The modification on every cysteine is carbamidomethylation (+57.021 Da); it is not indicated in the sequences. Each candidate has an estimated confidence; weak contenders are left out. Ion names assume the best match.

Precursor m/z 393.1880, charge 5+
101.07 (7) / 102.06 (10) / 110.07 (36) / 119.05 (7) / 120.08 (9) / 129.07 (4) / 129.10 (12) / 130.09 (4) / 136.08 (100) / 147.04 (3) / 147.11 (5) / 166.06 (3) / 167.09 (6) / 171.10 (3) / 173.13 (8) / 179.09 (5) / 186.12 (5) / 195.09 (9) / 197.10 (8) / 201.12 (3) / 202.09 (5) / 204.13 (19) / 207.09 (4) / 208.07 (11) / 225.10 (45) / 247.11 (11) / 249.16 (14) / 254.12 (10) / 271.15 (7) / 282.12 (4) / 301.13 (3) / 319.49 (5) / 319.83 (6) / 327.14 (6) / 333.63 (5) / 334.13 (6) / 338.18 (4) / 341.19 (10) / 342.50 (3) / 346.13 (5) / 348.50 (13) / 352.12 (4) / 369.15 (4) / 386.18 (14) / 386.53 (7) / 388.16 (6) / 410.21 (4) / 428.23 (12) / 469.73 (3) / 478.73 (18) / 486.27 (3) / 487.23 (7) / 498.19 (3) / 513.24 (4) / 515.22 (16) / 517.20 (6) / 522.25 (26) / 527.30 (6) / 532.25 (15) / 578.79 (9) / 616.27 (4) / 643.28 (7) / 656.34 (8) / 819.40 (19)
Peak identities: y1+ +K (147.11) | y2+ +G (204.13) | y3+ +H (341.19) | y3++ (171.10) | y4+ +S (428.23) | y5+ +V (527.30) | y6+ +E (656.34) | y7+ +Y (819.40) | y7++ (410.21) | y8++ +H (478.73) | y8+++ (319.49) | y9++ +S (522.25) | y9+++ (348.50) | y10++ +I (578.79) | b2+ +NR (271.15) | b3+ +D (386.18) | b4+ +E (515.22) | b5+ +Q (643.28) | y1-H2O+ (129.10) | y1-NH3+ (130.09) | y2-H2O+ (186.12) | y8-H2O++ (469.73) | y9-H2O++ (513.24) | b2-NH3+ (254.12) | b3-NH3+ (369.15) | b4-NH3+ (498.19) | a4+ (487.23) | int(HG-CO) (167.09) | int(IS-CO) (173.13) | int(HG) (195.09) | int(SH-CO) (197.10) | int(IS) (201.12) | int(SH-H2O) (207.09) | int(SH) (225.10) | int(SHG) (282.12) | int(HY) (301.13) | int(ISH) (338.18) | int(SHY) (388.16) | int(SHYE) (517.20) | Q immonium (101.07) | E immonium (102.06) | H immonium (110.07) | Y immonium (136.08) | y8+++ iso1 (319.83)
Candidate sequences:
* NRDEQYISHYEVSHGK (99%)
PTMs: none | Matched intensity: 80% | Cleavages seen: 14 of 15 | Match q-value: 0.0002 | Organism: Salmo salar

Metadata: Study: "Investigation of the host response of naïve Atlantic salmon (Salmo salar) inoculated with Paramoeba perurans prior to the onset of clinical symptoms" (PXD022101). The sample is from Salmo salar. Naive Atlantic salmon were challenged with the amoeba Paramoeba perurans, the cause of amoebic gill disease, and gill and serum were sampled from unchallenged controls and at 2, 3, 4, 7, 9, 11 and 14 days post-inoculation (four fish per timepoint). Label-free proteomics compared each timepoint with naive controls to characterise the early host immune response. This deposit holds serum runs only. Conditions of this sample: material: blood serum. The digesting enzyme was trypsin. Mass spectrometer: Q Exactive. Fragmentation method: HCD.